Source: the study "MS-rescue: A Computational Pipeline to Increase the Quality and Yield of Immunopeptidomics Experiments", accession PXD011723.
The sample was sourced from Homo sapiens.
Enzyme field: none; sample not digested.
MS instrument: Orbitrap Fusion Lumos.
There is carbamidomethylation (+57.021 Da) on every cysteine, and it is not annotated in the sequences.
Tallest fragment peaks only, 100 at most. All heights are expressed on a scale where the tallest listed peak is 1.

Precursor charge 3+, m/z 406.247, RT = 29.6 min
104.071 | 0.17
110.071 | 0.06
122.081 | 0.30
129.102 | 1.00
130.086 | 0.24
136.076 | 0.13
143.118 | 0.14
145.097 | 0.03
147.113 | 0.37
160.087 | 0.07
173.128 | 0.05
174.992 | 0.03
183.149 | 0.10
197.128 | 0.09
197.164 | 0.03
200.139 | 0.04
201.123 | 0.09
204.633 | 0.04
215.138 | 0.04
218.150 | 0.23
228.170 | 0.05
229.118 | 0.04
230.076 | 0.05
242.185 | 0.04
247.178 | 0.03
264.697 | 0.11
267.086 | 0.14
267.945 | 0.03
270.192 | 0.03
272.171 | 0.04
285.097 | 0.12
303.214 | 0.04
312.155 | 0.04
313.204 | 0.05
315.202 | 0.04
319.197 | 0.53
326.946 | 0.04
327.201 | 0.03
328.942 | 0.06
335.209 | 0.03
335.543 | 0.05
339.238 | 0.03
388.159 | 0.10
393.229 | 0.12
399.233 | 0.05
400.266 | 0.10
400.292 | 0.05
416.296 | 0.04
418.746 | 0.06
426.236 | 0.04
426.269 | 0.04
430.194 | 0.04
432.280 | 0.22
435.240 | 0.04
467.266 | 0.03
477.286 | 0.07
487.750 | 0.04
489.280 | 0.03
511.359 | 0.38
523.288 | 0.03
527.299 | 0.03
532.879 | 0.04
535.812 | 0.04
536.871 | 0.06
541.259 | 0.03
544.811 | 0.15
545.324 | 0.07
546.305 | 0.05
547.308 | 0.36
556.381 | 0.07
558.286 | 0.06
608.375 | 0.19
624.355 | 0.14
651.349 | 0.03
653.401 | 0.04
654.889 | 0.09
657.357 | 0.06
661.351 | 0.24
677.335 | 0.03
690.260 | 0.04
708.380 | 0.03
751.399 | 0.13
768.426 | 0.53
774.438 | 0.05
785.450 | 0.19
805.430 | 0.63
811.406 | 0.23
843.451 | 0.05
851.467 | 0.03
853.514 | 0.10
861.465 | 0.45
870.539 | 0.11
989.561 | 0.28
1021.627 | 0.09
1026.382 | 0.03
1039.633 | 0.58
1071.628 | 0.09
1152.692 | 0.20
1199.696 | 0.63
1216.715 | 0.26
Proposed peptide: KVKSLNDITAK, very high, 99%
Modified residues: none; Molecular formula: C53H97N15O17; Monoisotopic mass: 1215.7187 Da; Source protein: ATP synthase peripheral stalk subunit OSCP, mitochondrial (ATP5PO, P48047); Protein's organism: Homo sapiens; Observed mass: 1215.719 Da
Fragment ions: 129.102 = y1-H2O | 319.197 = y3 | 768.426 = b7-NH3 | 861.465 = y8 | 147.113 = y1 | 547.308 = y5 | 989.561 = y9 | 661.351 = y6 | 130.086 = y1-NH3 | 218.150 = y2 | 432.280 = y4 | 785.450 = b7 | 393.229 = b7++ | 201.123 = y2-NH3 | 556.381 = b5 | 228.170 = b2 | 843.451 = y8-H2O | 774.438 = y7 | 653.401 = b6-NH3 | 315.202 = int(VKS) | 535.812 = b10++ | 200.139 = y2-H2O | 430.194 = int(SLND) | 426.269 = b4-NH3 | 339.238 = b3-NH3 | 527.299 = b10-NH3++ | 327.201 = b6-NH3++